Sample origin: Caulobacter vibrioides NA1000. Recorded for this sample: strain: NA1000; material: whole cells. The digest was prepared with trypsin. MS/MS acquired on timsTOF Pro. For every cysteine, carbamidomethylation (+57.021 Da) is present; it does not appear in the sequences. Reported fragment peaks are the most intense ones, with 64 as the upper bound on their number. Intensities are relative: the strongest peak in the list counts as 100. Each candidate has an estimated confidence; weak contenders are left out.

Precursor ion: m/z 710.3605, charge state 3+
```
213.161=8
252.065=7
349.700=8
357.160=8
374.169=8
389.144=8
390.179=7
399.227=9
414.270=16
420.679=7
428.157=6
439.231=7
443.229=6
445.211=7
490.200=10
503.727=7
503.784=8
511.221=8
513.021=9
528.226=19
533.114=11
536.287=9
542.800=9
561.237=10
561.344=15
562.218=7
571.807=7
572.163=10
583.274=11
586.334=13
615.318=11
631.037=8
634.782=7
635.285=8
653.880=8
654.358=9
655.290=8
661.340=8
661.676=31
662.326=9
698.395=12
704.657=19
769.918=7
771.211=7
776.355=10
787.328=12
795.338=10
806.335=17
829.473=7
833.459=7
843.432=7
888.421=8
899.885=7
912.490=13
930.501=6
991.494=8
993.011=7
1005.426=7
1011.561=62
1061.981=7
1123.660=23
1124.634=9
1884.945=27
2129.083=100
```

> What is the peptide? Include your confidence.
1. FPEAETMQAIVDVHFPGIK (high)

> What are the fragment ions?
414.270 y4+; 561.344 y5+; 698.395 y6+; 349.700 y6++; 912.490 y8+; 1011.561 y9+; 1124.634 y10+; 1884.945 y17+; 991.494 y18++; 661.340 y18+++; 374.169 b3+; 445.211 b4+; 806.335 b7+; 1005.426 b9+; 769.918 y14-NH3++; 776.355 b14-NH3++; 528.226 PEAET internal